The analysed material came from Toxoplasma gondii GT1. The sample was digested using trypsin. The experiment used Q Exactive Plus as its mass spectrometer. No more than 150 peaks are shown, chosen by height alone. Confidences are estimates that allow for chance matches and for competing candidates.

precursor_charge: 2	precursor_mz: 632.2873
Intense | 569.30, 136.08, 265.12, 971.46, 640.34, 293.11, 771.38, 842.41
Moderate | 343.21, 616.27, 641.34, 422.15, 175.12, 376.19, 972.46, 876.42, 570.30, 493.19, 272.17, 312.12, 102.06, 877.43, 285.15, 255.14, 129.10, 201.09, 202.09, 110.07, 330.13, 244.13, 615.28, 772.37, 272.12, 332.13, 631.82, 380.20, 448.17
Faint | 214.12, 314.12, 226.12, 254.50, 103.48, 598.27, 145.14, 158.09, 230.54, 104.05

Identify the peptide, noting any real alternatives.
YEEAMAPEAPR
Estimated probability: 0.99
Other contenders: none

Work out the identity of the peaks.
175.12 (y1), 272.17 (y2), 343.21 (y3), 569.30 (y5), 285.15 (y5++), 640.34 (y6), 771.38 (y7), 842.41 (y8), 971.46 (y9), 293.11 (b2), 422.15 (b3), 493.19 (b4), 158.09 (y1-NH3), 255.14 (y2-NH3), 265.12 (a2), 201.09 (EA internal), 312.12 (EEA-H2O internal), 314.12 (EAM-H2O internal), 330.13 (EEA internal), 332.13 (EAM internal), 102.06 (immonium E), 104.05 (immonium M), 136.08 (immonium Y), 641.34 (y6 13C), 772.37 (y7 13C), 972.46 (y9 13C)